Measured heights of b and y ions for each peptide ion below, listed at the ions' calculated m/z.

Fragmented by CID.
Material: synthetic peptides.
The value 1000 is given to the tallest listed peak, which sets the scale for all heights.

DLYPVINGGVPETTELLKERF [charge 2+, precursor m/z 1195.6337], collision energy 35
m_z = 392.182, y = 6, id = b3
m_z = 451.230, y = 22, id = y3
m_z = 489.234, y = 12, id = b4
m_z = 579.325, y = 47, id = y4
m_z = 588.303, y = 26, id = b5
m_z = 633.340, y = 2, id = y10++
m_z = 681.867, y = 30, id = y11++
m_z = 692.409, y = 40, id = y5
m_z = 701.387, y = 40, id = b6
m_z = 731.401, y = 3, id = y12++
m_z = 759.912, y = 6, id = y13++
m_z = 788.422, y = 16, id = y14++
m_z = 805.493, y = 57, id = y6
m_z = 815.430, y = 24, id = b7
m_z = 845.444, y = 45, id = y15++
m_z = 872.451, y = 21, id = b8
m_z = 901.986, y = 84, id = y16++
m_z = 929.473, y = 25, id = b9
m_z = 934.536, y = 32, id = y7
m_z = 951.520, y = 9, id = y17++
m_z = 970.522, y = 8, id = b18++
m_z = 1000.047, y = 770, id = y18++
m_z = 1028.541, y = 63, id = b10
m_z = 1035.044, y = 12, id = b19++
m_z = 1035.583, y = 31, id = y8
m_z = 1081.578, y = 188, id = y19++
m_z = 1113.094, y = 78, id = b20++
m_z = 1125.594, y = 6, id = b11
m_z = 1136.631, y = 86, id = y9
m_z = 1138.120, y = 222, id = y20++
m_z = 1254.636, y = 6, id = b12
m_z = 1265.674, y = 16, id = y10
m_z = 1355.684, y = 3, id = b13
m_z = 1362.726, y = 1000, id = y11
m_z = 1456.732, y = 8, id = b14
m_z = 1461.795, y = 53, id = y12
m_z = 1518.816, y = 88, id = y13
m_z = 1575.838, y = 189, id = y14
m_z = 1585.774, y = 8, id = b15
m_z = 1689.881, y = 219, id = y15
m_z = 1698.859, y = 10, id = b16
m_z = 1802.965, y = 65, id = y16
m_z = 1811.943, y = 7, id = b17
m_z = 1902.033, y = 11, id = y17
m_z = 1940.037, y = 2, id = b18
m_z = 1999.086, y = 37, id = y18

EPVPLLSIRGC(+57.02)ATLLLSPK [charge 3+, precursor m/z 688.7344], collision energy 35
m_z = 227.103, y = 5, id = b2
m_z = 244.166, y = 15, id = y2
m_z = 279.186, y = 3, id = y5++
m_z = 326.171, y = 9, id = b3
m_z = 331.198, y = 79, id = y3
m_z = 386.252, y = 16, id = y7++
m_z = 423.224, y = 11, id = b4
m_z = 444.282, y = 33, id = y4
m_z = 503.308, y = 17, id = b9++
m_z = 530.297, y = 19, id = y10++
m_z = 536.308, y = 13, id = b5
m_z = 557.366, y = 71, id = y5
m_z = 608.348, y = 208, id = y11++
m_z = 647.353, y = 22, id = b12++
m_z = 649.392, y = 17, id = b6
m_z = 664.890, y = 304, id = y12++
m_z = 670.450, y = 325, id = y6
m_z = 697.877, y = 7, id = b13++
m_z = 708.406, y = 1000, id = y13++
m_z = 736.424, y = 89, id = b7
m_z = 754.419, y = 5, id = b14++
m_z = 764.948, y = 748, id = y14++
m_z = 771.497, y = 59, id = y7
m_z = 821.490, y = 56, id = y15++
m_z = 842.535, y = 40, id = y8
m_z = 849.508, y = 8, id = b8
m_z = 867.503, y = 20, id = b16++
m_z = 870.016, y = 663, id = y16++
m_z = 919.550, y = 75, id = y17++
m_z = 968.077, y = 10, id = y18++
m_z = 1002.565, y = 28, id = y9
m_z = 1005.609, y = 10, id = b9
m_z = 1059.587, y = 50, id = y10
m_z = 1062.631, y = 4, id = b10
m_z = 1215.688, y = 1, id = y11
m_z = 1222.661, y = 3, id = b11
m_z = 1328.772, y = 1, id = y12
m_z = 1507.830, y = 2, id = b14

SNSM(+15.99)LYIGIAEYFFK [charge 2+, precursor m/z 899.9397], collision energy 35
m_z = 289.114, y = 5, id = b3
m_z = 294.181, y = 64, id = y2
m_z = 436.150, y = 17, id = b4
m_z = 441.250, y = 79, id = y3
m_z = 459.242, y = 6, id = y7++
m_z = 544.295, y = 30, id = y9++
m_z = 549.234, y = 87, id = b5
m_z = 604.313, y = 157, id = y4
m_z = 625.826, y = 31, id = y10++
m_z = 682.368, y = 18, id = y11++
m_z = 712.297, y = 157, id = b6
m_z = 733.356, y = 182, id = y5
m_z = 755.886, y = 71, id = y12++
m_z = 799.402, y = 65, id = y13++
m_z = 804.393, y = 455, id = y6
m_z = 825.381, y = 292, id = b7
m_z = 856.424, y = 43, id = y14++
m_z = 882.403, y = 392, id = b8
m_z = 917.477, y = 93, id = y7
m_z = 974.498, y = 1000, id = y8
m_z = 995.487, y = 114, id = b9
m_z = 1066.524, y = 80, id = b10
m_z = 1087.582, y = 467, id = y9
m_z = 1195.566, y = 106, id = b11
m_z = 1250.646, y = 299, id = y10
m_z = 1358.630, y = 83, id = b12
m_z = 1363.730, y = 117, id = y11
m_z = 1505.698, y = 67, id = b13
m_z = 1510.765, y = 28, id = y12
m_z = 1597.797, y = 24, id = y13
m_z = 1652.766, y = 43, id = b14

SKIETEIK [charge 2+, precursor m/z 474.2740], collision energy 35
m_z = 147.113, y = 28, id = y1
m_z = 216.134, y = 223, id = b2
m_z = 260.197, y = 250, id = y2
m_z = 280.158, y = 1, id = b5++
m_z = 310.169, y = 3, id = y5++
m_z = 329.218, y = 113, id = b3
m_z = 366.711, y = 7, id = y6++
m_z = 389.239, y = 21, id = y3
m_z = 401.221, y = 6, id = b7++
m_z = 430.758, y = 92, id = y7++
m_z = 458.261, y = 51, id = b4
m_z = 490.287, y = 98, id = y4
m_z = 559.309, y = 13, id = b5
m_z = 619.330, y = 350, id = y5
m_z = 688.351, y = 225, id = b6
m_z = 732.414, y = 1000, id = y6
m_z = 801.435, y = 79, id = b7
m_z = 860.509, y = 2, id = y7

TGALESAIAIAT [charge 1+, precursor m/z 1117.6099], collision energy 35
m_z = 343.198, y = 2, id = b4
m_z = 375.224, y = 1, id = y4
m_z = 472.240, y = 18, id = b5
m_z = 488.308, y = 1, id = y5
m_z = 559.272, y = 6, id = b6
m_z = 559.345, y = 6, id = y6
m_z = 630.309, y = 39, id = b7
m_z = 646.377, y = 3, id = y7
m_z = 743.393, y = 152, id = b8
m_z = 775.420, y = 1, id = y8
m_z = 814.430, y = 514, id = b9
m_z = 888.504, y = 1, id = y9
m_z = 927.515, y = 1000, id = b10
m_z = 959.541, y = 1, id = y10
m_z = 998.552, y = 724, id = b11
m_z = 1016.562, y = 1, id = y11

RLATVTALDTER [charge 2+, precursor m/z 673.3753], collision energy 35
m_z = 270.192, y = 10, id = b2
m_z = 304.162, y = 16, id = y2
m_z = 341.230, y = 7, id = b3
m_z = 357.219, y = 10, id = b7++
m_z = 403.206, y = 1, id = y7++
m_z = 405.209, y = 688, id = y3
m_z = 413.761, y = 9, id = b8++
m_z = 442.277, y = 21, id = b4
m_z = 452.740, y = 6, id = y8++
m_z = 471.274, y = 3, id = b9++
m_z = 503.264, y = 36, id = y9++
m_z = 520.236, y = 29, id = y4
m_z = 521.798, y = 11, id = b10++
m_z = 541.346, y = 36, id = b5
m_z = 595.325, y = 2, id = y11++
m_z = 633.320, y = 21, id = y5
m_z = 642.393, y = 94, id = b6
m_z = 704.357, y = 28, id = y6
m_z = 713.430, y = 74, id = b7
m_z = 805.405, y = 53, id = y7
m_z = 826.515, y = 117, id = b8
m_z = 904.473, y = 30, id = y8
m_z = 941.541, y = 1000, id = b9
m_z = 1005.521, y = 31, id = y9
m_z = 1042.589, y = 40, id = b10
m_z = 1076.558, y = 74, id = y10
m_z = 1171.632, y = 190, id = b11
m_z = 1189.642, y = 127, id = y11

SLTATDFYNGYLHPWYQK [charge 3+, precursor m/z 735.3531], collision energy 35
m_z = 201.123, y = 1, id = b2
m_z = 275.171, y = 6, id = y2
m_z = 302.171, y = 45, id = b3
m_z = 312.661, y = 8, id = y4++
m_z = 361.187, y = 9, id = y5++
m_z = 373.208, y = 21, id = b4
m_z = 429.716, y = 27, id = y6++
m_z = 438.235, y = 43, id = y3
m_z = 474.256, y = 43, id = b5
m_z = 486.259, y = 10, id = y7++
m_z = 567.790, y = 24, id = y8++
m_z = 589.283, y = 44, id = b6
m_z = 596.301, y = 50, id = y9++
m_z = 624.314, y = 20, id = y4
m_z = 653.322, y = 89, id = y10++
m_z = 721.367, y = 149, id = y5
m_z = 742.346, y = 1, id = b13++
m_z = 808.388, y = 263, id = y12++
m_z = 858.426, y = 52, id = y6
m_z = 865.902, y = 514, id = y13++
m_z = 899.415, y = 24, id = b8
m_z = 916.426, y = 1000, id = y14++
m_z = 951.944, y = 675, id = y15++
m_z = 965.444, y = 49, id = b16++
m_z = 971.510, y = 20, id = y7
m_z = 1013.457, y = 14, id = b9
m_z = 1029.473, y = 30, id = b17++
m_z = 1059.010, y = 5, id = y17++
m_z = 1070.479, y = 5, id = b10
m_z = 1134.573, y = 10, id = y8
m_z = 1191.595, y = 6, id = y9
m_z = 1233.542, y = 1, id = b11
m_z = 1305.637, y = 8, id = y10
m_z = 1346.626, y = 1, id = b12
m_z = 1730.796, y = 1, id = y13